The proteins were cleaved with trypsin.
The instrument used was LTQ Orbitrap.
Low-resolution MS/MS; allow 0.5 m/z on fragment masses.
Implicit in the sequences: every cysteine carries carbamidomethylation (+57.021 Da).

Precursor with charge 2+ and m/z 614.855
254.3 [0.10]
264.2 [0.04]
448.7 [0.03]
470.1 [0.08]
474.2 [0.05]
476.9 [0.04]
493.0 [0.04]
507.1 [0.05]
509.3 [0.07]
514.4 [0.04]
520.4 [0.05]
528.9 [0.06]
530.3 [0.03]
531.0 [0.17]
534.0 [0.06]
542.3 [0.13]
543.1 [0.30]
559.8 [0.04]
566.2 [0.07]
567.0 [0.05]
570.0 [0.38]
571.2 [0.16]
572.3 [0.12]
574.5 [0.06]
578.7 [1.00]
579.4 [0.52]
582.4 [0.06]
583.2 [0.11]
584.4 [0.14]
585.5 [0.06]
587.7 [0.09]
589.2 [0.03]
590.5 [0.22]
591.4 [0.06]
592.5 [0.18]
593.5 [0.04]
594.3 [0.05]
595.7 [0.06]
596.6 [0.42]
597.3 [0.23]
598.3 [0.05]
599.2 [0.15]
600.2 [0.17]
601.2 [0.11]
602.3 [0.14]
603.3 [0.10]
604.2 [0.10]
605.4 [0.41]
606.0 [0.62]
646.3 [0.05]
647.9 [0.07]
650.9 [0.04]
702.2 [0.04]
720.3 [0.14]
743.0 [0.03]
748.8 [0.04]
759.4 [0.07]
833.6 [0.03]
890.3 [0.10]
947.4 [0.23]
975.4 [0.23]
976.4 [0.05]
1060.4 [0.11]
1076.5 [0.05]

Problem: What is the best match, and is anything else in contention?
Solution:
#1 APLGGIHISETK[Label:13C(6)] | confident, 99%

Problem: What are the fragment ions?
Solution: 470.1 y4+, 583.2 y5+ +I, 720.3 y6+ +H, 890.3 y8+ +GI, 947.4 y9+ +G, 474.2 y9++, 1060.4 y10+ +L, 531.0 y10++, 579.4 y11++ +P, 646.3 b7+, 759.4 b8+ +I, 975.4 b10+ +SE, 1076.5 b11+ +T, 566.2 y5-NH3+, 702.2 y6-H2O+, 606.0 precursor-H2O++, 976.4 b10+ 13C

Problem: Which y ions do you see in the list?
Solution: y4, y5, y6, y8, y9, y10 and y11.

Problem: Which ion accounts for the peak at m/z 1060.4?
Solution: Ion y10+ is the peak at m/z 1060.4: the last 10 residues (LGGIHISETK), charge 1+.

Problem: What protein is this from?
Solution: Disco-interacting protein 2 homolog A (Dip2a, Q8BWT5), residues 855 to 866.